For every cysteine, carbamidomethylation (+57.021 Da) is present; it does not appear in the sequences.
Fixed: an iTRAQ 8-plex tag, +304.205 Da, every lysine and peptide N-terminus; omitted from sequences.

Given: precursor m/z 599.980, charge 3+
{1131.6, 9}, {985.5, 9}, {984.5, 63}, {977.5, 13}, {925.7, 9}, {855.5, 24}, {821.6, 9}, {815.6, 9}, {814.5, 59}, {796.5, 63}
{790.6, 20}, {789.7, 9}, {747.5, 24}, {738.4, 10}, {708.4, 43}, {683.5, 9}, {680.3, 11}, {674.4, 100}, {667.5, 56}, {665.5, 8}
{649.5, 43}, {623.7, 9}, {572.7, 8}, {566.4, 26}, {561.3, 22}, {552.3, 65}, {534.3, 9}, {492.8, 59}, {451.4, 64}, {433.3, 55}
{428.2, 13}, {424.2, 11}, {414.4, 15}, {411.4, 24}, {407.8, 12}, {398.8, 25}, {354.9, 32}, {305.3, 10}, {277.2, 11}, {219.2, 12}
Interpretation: QQM[Oxidation]FEFDTK
Match confidence: 99%
Modifications: oxidation on M3
Chemical formula: C66[13C]14H124N18[15N]2O24S
Monoisotopic mass: 1796.9228 Da
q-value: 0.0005
Protein: Ubiquitin carboxyl-terminal hydrolase (Uchl5, A0ABK0LGX9)
Protein positions: 149-157
Precursor neutral mass: 1796.918 Da
Fragment annotation: b8^2 (674.4); y2 (552.3); y1 (451.4); b5 (984.5); b5^2 (492.8); y4 (814.5); y3 (667.5); b1 (433.3); b3 (708.4); y3-18 (649.5); b3^2 (354.9); b6^2 (566.4); y4-18^2 (398.8); b4 (855.5); b2 (561.3); b4^2 (428.2); y4^2 (407.8); b5 isotope (985.5); y8^2 (683.5); b7^2 (623.7); y4 isotope (815.6); y2-18 (534.3); b6 (1131.6); b8-18^2 (665.5)

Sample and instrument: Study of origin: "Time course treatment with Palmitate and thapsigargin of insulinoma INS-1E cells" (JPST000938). organism=Rattus rattus. enzyme=trypsin. MS2 spectra: CID, acquired on LTQ Orbitrap Velos. Fragment masses are of low resolution, good to about 0.5 m/z.